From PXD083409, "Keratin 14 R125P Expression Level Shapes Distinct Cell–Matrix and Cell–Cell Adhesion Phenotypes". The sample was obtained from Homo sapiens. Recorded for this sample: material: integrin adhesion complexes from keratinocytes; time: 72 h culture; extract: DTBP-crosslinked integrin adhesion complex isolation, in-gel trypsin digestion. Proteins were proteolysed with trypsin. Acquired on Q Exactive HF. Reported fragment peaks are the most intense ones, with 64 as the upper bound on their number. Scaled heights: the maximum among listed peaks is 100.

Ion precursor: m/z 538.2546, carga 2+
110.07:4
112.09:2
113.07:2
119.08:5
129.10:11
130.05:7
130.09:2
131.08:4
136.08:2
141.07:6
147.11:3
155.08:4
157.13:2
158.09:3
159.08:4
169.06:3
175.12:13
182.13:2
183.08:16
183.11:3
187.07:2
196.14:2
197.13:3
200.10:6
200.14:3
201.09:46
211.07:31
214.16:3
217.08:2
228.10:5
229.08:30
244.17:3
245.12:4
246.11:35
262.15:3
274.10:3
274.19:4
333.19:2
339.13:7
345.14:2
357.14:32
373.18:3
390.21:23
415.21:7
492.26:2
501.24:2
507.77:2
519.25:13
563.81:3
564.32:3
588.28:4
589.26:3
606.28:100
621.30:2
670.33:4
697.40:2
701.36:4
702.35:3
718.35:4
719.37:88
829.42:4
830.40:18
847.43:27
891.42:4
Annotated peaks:
mz,ion
112.09,immonium R-NH3
130.05,a1+
131.08,int(AS-CO)
141.07,int(AS-H2O)
158.09,y1-NH3+
159.08,int(AS)
169.06,int(EG-H2O)
175.12,y1+
187.07,int(EG)
200.10,int(AQ)
201.09,a2+
211.07,b2-H2O+
217.08,int(SE)
229.08,b2+
245.12,y2-NH3+
262.15,y2+
274.10,int(SEG)
333.19,y3+
339.13,b3-H2O+
345.14,int(SEGA)
357.14,b3+
373.18,y4-NH3+
390.21,y4+
415.21,y8-H2O++
501.24,y5-H2O+
519.25,y5+
588.28,y6-H2O+
589.26,y6-NH3+
606.28,y6+
701.36,y7-H2O+
702.35,y7-NH3+
719.37,y7+
829.42,y8-H2O+
830.40,y8-NH3+
847.43,y8+
What it could be:
1. [Acetyl]-DAQISEGASR (80%)
Precursor neutral mass: 1074.495 Da